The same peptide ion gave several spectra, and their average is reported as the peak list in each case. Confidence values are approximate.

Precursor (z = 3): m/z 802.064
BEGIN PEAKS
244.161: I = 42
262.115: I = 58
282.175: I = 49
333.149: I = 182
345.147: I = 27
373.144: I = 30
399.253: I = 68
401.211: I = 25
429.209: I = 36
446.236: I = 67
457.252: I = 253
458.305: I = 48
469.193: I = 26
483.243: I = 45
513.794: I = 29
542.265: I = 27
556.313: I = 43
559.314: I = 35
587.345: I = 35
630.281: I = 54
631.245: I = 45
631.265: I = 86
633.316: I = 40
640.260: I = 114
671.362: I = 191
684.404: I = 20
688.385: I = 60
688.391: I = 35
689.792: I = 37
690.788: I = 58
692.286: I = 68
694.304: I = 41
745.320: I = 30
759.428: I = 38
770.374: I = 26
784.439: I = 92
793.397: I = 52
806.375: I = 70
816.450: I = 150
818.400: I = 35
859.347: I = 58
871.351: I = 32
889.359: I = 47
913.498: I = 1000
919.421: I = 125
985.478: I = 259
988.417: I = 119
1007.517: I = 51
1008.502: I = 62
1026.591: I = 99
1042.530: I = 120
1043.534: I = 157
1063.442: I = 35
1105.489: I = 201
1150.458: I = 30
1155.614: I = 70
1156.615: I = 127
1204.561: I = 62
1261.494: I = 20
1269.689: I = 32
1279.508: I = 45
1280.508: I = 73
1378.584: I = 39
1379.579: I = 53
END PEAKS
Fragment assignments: {"458.305": "y4", "587.345": "y5", "688.391": "y6", "759.428": "y7", "816.450": "y8", "913.498": "y9", "457.252": "y9^2", "1026.591": "y10", "513.794": "y10^2", "671.362": "y13^2", "1007.517": "y20^2", "630.281": "b6", "859.347": "b8", "1063.442": "b10", "1150.458": "b11", "1279.508": "b12", "1378.584": "b13", "373.144": "b3-18", "988.417": "b9-18", "1261.494": "b12-18", "262.115": "NF internal", "469.193": "PAAND internal", "1379.579": "b13 iso1"}
Suggested sequence: ENFPAANDFGSEVIPGATEIGLR
Assignment confidence: 0.99
Close rivals: none
Modifications: none; Molecular formula: C106H162N28O36; Calculated monoisotopic mass: 2403.1707 Da; Bond coverage: 13 of 22; Residues whose order the peaks leave open: E1-F3, P4-A6, N7-D8, F9-G10, I20-R23

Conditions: Source organism: Zea mays. Fragmented by CID.